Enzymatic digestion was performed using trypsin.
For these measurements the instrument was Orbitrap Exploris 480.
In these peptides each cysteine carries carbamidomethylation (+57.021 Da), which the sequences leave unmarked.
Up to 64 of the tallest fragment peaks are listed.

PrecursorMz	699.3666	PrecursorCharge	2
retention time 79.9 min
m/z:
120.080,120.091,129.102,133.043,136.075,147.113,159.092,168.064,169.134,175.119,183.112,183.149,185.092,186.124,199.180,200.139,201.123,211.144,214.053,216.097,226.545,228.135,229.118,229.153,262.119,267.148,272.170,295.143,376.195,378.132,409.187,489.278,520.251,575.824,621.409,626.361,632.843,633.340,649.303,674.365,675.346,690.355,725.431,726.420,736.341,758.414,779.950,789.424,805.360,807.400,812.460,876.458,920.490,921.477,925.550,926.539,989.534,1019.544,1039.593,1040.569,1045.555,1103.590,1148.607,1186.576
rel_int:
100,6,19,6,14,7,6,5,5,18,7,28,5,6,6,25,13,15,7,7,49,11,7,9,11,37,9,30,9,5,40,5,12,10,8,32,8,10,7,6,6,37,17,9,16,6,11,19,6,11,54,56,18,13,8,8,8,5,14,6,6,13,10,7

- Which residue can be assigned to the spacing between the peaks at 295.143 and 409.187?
  It works out to 114.044, which fits asparagine (N) (residue mass 114.043).

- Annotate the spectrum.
  y(1) at 175.12 | y(2) at 272.17 | y(4) at 520.25 | y(5) at 633.34 | y(6) at 690.36 | y(7) at 789.42 | y(8) at 876.46 | y(9) at 989.53 | y(10) at 1103.59 | b(2) at 295.14 | b(3) at 409.19 | y(6)-CH4SO at 626.36 | y(7)-CH4SO at 725.43 | y(8)-CH4SO at 812.46 | a(2) at 267.15 | immonium F at 120.08

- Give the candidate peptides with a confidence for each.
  {"FFNISVGITM[+15.9949]PR": "high"}